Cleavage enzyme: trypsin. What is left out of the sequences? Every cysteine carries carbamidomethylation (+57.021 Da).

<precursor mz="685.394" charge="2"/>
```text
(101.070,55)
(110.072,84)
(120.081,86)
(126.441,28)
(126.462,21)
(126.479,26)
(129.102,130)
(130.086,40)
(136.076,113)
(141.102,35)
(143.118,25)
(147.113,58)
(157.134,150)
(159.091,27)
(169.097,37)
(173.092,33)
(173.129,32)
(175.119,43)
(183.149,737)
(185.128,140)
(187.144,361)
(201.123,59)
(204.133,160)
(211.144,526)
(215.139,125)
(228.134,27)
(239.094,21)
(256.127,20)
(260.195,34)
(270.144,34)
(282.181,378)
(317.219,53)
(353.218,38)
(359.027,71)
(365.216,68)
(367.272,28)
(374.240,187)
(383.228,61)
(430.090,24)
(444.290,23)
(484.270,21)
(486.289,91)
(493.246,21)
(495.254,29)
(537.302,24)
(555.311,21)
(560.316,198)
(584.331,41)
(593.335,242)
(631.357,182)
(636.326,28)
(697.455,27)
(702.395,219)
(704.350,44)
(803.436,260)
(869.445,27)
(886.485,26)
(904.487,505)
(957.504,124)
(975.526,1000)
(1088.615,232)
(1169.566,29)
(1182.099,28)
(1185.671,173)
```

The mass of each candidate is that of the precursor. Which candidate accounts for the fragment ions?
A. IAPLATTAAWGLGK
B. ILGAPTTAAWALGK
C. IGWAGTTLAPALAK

A, namely IAPLATTAAWGLGK. Matched b and y ions by option: 15 for A, 3 for B and 1 for C.

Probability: 0.99
Interpreted peaks: 129.102 = y1-18; 130.086 = y1-17; 141.102 = internal AP-28; 147.113 = y1; 157.134 = a2; 159.091 = immonium W; 169.097 = internal AP; 173.092 = internal AT; 183.149 = internal PL-28; 185.128 = b2; 204.133 = y2; 211.144 = internal PL; 228.134 = internal GLG; 282.181 = b3; 317.219 = y3; 353.218 = internal APLA; 374.240 = y4; 383.228 = internal PLAT; 555.311 = internal PLATTA; 560.316 = y5; 584.331 = y12-18^2+; 593.335 = y12^2+; 631.357 = y6; 702.395 = y7; 803.436 = y8; 886.485 = y9-18; 904.487 = y9; 957.504 = y10-18; 975.526 = y10; 1088.615 = y11; 1185.671 = y12